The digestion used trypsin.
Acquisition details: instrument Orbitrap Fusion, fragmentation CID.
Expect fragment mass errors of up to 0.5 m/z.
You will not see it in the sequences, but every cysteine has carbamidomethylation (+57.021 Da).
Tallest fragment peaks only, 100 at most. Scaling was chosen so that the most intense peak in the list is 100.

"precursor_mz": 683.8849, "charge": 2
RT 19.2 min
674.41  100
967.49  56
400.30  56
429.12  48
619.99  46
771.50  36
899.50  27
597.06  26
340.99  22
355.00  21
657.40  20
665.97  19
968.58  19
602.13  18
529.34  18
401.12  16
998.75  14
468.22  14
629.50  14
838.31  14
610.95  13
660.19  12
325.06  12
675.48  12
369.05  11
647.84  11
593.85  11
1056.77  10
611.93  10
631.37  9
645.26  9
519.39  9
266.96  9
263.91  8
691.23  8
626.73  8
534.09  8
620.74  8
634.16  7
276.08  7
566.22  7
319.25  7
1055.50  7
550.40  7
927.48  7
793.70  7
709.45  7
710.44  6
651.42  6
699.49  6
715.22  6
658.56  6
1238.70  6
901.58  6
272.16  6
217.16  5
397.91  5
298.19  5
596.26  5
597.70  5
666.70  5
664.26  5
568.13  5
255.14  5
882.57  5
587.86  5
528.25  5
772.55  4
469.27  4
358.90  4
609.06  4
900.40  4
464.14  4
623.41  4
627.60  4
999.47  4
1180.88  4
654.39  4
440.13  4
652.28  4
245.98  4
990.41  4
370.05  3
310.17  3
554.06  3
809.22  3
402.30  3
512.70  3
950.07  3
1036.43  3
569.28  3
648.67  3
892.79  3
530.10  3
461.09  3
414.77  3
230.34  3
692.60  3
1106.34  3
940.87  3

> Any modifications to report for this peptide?
None.

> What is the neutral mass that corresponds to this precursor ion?
It comes to 1365.755 Da, via (m/z − 1.00728) × 2.

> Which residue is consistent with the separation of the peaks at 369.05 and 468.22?
Observed difference: 99.17. Matching residue: valine (V). Residue mass: 99.07.

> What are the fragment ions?
400.30 [y3]; 529.34 [y4]; 771.50 [y6]; 899.50 [y7]; 998.75 [y8]; 597.06 [y10 2+]; 369.05 [b4]; 468.22 [b5]; 596.26 [b6]; 709.45 [b7]; 838.31 [b8]; 967.49 [b9]; 610.95 [b11 2+]; 882.57 [y7-NH3]; 519.39 [y9-H2O 2+]; 631.37 [y11-H2O 2+]; 674.41 [prec-H2O 2+]; 370.05 [b4 isotope]; 401.12 [y3 isotope]; 469.27 [b5 isotope]; 772.55 [y6 isotope]; 900.40 [y7 isotope]; 968.58 [b9 isotope]

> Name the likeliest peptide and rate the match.
1. SSHGVKLEEPRK, probability 99%

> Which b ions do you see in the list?
b4, b5, b6, b7, b8, b9 and b11.